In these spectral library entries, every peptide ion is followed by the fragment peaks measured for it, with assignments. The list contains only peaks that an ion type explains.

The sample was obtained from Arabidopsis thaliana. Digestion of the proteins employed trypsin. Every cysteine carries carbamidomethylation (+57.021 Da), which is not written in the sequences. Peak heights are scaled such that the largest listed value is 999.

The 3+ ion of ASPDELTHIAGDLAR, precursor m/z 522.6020
159.0757	229	b2
175.1186	217	y1
185.1270	91	int(IA)
213.0858	123	int(PD)
342.1278	103	int(PDE)
359.2407	131	y3
426.7421	104	y8^2
469.9123	999	y13^3
531.2886	360	y5
589.3136	127	y11-H2O^2
598.3211	153	y11^2
602.3247	715	y6
655.8359	615	y12^2
693.3174	201	int(PDELTH)
704.3632	825	y13^2
715.4078	297	y7
852.4721	143	y8
Match confidence: 99%

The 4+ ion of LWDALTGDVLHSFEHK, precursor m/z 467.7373
147.1123	225	y1
159.0772	175	int(TG)
159.0916	444	Imm-W
266.1610	204	y2-H2O
272.1745	229	a2
274.1031	260	int(TGD)
284.1711	350	y2
300.1686	367	b2
302.1124	188	int(WD)
338.1833	124	int(LHS)
383.6852	122	y6-H2O^2
392.6896	320	y6^2
395.2022	153	y3-H2O
415.1975	999	b3
449.2316	224	y7^2
458.2397	223	a4
486.2358	755	b4
498.7672	157	y8^2
501.2121	162	int(HSFE)
556.2806	263	y9^2
575.7880	191	y10-H2O^2
584.7914	659	y10^2
599.3187	206	b5
629.3043	146	y5-H2O
635.3146	699	y11^2
647.3157	396	y5
775.8811	189	y14-H2O^2
784.3719	530	y6
897.4536	226	y7
Match confidence: 99%